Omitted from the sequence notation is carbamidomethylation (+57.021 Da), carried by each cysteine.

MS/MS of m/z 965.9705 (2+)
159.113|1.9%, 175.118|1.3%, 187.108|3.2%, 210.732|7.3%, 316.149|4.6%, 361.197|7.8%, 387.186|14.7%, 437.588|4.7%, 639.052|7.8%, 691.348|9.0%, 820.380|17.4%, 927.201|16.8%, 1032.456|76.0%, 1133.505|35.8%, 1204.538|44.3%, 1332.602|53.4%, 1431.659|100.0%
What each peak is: y13 at 1431.659 | y9 at 1032.456 | y12 at 1332.602 | y11 at 1204.538 | y10 at 1133.505 | y7 at 820.380 | b4 at 387.186 | b3 at 316.149 | b2 at 187.108 | a2 at 159.113 | y1 at 175.118
Possible identities:
* SVEAIVQATPDEVSSENR | 0.99
Modifications: none | Elemental formula: C79H131N23O33 | Protein match: Chlorophyll a-b binding protein CP29 (Lhcb4, Q93WD2) | Position in protein: 103-120 | Protein's organism: Chlamydomonas reinhardtii | Termini: one end was not made by the enzyme | Order taken from the database: S1-V2, P10-D11, E12-N17

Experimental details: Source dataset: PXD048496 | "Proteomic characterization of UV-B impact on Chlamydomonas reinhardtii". Sample from Chlamydomonas reinhardtii. The sample: material: cells, membrane-enriched pellet; treatment: UV-B; time: 16 h; medium: High Salt Medium. The protease here was trypsin. Spectrometer: Q Exactive HF.